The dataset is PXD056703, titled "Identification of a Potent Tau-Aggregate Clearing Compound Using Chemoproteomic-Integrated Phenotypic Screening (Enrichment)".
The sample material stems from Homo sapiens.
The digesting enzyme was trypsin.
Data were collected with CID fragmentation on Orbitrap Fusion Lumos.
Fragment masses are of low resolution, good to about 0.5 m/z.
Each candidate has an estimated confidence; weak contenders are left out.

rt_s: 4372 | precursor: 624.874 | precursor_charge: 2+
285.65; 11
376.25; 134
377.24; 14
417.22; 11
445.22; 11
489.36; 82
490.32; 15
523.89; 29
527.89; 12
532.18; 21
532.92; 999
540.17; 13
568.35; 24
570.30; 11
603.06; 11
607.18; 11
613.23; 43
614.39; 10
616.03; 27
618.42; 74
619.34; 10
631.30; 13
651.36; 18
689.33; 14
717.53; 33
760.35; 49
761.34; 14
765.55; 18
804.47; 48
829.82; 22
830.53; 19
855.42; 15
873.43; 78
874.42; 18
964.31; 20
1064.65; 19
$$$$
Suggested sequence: IAPYSVEIK(tmt)
Probability correct: 99%
Also possible: none found
PTMs: a TMT 6/10/11-plex tag on K9; Cleavages seen: 7 of 8; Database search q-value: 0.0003; Protein match: DNA-dependent protein kinase catalytic subunit (PRKDC, P78527)
Annotation: [(376.25, "y1"), (489.36, "y2"), (618.42, "y3"), (717.53, "y4"), (804.47, "y5"), (532.92, "y7^2"), (568.35, "y8^2"), (445.22, "b4"), (532.18, "b5"), (631.30, "b6"), (760.35, "b7"), (873.43, "b8"), (523.89, "y7-18^2"), (613.23, "b6-18"), (616.03, "prec-18^2"), (377.24, "y1+i"), (490.32, "y2+i"), (614.39, "b6-18+i"), (619.34, "y3+i"), (761.34, "b7+i"), (874.42, "b8+i")]